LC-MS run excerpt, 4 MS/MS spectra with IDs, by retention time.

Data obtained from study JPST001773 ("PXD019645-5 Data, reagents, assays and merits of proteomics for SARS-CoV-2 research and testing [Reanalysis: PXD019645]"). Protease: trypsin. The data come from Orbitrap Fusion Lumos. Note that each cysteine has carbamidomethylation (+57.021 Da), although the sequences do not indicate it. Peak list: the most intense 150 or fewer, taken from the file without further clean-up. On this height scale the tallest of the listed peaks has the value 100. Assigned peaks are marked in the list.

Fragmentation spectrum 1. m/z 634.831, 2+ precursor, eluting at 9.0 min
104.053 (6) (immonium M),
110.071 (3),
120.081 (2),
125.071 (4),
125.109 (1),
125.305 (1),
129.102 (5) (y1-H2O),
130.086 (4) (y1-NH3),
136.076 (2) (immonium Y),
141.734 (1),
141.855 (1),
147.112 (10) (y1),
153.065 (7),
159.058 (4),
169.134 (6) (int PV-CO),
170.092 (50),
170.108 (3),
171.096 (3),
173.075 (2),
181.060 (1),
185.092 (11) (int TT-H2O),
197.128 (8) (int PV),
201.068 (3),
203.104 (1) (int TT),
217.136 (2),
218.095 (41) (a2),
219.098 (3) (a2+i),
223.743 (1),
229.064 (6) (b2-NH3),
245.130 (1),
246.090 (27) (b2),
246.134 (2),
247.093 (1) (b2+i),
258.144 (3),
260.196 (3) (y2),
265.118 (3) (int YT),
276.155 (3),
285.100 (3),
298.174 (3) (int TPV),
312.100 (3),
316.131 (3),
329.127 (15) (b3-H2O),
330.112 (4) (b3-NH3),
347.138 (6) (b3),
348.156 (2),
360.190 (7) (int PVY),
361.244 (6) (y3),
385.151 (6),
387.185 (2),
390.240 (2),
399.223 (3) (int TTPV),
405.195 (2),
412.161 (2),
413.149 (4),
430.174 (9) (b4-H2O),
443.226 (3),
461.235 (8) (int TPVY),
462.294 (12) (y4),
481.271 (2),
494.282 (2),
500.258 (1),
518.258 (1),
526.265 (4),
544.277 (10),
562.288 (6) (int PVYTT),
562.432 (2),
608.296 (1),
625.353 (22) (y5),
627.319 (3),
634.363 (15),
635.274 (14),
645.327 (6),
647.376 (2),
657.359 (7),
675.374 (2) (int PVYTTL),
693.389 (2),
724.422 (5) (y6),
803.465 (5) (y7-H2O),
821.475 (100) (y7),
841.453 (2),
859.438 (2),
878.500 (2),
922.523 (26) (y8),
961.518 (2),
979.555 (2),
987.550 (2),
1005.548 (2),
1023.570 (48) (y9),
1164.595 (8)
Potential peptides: {"NMTTPVYTTLK": "99%"}
Molecular formula: C56H93N13O18S

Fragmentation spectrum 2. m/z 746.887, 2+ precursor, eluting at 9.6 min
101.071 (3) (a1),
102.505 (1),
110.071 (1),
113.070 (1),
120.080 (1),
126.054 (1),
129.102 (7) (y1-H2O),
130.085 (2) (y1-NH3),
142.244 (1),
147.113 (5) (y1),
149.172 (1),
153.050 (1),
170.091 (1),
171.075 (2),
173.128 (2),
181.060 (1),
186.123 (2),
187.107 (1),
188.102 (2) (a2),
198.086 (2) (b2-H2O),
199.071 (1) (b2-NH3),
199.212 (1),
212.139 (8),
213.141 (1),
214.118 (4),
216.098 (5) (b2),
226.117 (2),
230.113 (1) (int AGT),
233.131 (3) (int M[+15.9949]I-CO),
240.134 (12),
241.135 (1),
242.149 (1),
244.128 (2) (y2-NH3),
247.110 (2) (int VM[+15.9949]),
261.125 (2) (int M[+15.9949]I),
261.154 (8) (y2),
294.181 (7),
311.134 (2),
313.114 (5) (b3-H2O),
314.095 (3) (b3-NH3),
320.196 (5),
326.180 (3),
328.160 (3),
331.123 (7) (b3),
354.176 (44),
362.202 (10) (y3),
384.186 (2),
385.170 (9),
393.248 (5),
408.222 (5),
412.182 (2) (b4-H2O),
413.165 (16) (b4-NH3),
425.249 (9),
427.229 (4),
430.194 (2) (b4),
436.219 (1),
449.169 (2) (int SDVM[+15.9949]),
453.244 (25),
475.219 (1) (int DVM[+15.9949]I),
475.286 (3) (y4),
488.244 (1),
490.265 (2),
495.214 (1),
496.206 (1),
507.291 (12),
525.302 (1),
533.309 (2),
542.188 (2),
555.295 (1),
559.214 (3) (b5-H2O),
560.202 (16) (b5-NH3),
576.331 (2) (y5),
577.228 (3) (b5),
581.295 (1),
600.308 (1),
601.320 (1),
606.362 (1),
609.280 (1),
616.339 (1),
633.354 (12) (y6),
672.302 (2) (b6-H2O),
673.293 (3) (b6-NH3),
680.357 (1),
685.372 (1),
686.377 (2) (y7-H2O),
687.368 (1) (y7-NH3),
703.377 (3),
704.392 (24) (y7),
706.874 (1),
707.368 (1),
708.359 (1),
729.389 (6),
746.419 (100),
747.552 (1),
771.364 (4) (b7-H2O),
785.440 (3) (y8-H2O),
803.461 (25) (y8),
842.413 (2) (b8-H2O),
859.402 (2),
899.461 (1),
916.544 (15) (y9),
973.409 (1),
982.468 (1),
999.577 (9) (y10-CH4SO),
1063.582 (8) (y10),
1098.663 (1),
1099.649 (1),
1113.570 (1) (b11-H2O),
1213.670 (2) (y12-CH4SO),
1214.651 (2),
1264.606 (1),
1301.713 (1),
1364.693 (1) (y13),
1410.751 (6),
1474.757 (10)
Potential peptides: {"QSDVM[+15.9949]IVAGTLTNK": "99%"}
Molecular formula: C62H109N17O23S

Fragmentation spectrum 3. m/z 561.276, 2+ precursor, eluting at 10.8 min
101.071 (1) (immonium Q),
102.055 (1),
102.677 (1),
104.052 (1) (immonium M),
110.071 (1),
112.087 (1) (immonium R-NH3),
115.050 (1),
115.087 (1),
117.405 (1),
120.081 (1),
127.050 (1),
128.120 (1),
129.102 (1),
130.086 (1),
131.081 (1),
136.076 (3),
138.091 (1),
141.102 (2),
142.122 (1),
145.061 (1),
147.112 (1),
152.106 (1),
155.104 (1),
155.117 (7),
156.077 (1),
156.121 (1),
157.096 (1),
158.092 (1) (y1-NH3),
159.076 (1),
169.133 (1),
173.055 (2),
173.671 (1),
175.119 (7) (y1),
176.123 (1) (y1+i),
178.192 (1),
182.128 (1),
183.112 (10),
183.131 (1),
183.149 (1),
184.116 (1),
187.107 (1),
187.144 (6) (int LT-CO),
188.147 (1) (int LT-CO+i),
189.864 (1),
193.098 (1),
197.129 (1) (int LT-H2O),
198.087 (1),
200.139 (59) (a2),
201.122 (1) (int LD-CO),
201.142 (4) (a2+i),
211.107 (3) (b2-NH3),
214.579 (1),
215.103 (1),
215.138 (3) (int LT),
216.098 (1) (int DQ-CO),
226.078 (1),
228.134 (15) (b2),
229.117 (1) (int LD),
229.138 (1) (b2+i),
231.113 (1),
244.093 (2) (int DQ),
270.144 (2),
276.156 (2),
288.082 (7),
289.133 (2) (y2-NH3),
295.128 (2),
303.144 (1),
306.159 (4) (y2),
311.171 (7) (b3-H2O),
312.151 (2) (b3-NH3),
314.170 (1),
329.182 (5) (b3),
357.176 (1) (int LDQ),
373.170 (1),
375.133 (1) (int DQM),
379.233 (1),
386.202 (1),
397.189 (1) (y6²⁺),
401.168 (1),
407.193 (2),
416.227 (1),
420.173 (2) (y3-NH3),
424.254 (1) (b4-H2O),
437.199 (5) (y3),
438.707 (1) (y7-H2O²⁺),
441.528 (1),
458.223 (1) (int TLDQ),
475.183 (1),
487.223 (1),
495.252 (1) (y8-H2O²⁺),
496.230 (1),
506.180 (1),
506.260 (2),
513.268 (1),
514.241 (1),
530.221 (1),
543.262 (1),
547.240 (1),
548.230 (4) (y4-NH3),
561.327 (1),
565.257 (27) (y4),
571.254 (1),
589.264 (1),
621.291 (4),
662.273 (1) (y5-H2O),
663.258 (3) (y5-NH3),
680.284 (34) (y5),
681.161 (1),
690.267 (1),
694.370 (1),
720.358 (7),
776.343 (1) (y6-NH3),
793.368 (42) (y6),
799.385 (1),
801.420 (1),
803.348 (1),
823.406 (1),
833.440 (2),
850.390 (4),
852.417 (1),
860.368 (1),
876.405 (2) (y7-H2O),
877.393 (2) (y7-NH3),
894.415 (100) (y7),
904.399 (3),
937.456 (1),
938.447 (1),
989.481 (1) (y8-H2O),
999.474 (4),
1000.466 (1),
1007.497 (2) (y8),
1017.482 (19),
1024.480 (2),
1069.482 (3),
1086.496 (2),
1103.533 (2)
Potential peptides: {"NLTLDQMMR": "99%"}
Molecular formula: C45H80N14O15S2

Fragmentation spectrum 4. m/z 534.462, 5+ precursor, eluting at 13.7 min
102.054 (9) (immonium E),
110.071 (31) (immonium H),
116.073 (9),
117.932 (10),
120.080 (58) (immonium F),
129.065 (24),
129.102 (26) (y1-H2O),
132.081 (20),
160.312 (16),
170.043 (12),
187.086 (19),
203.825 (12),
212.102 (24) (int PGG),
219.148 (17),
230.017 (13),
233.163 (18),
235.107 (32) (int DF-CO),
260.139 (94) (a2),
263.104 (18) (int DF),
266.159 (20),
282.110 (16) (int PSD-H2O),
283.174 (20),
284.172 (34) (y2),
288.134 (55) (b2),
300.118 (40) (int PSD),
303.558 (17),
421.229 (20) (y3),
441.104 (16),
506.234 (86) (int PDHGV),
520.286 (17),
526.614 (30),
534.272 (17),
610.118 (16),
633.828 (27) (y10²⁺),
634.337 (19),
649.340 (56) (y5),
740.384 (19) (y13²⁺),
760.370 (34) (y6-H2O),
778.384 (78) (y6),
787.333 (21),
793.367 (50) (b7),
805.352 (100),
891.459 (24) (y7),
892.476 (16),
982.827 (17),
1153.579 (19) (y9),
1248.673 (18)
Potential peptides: {"TWPDHGVPSDPGGVLDFLEEVHHK": "90%"}
Molecular formula: C121H174N32O37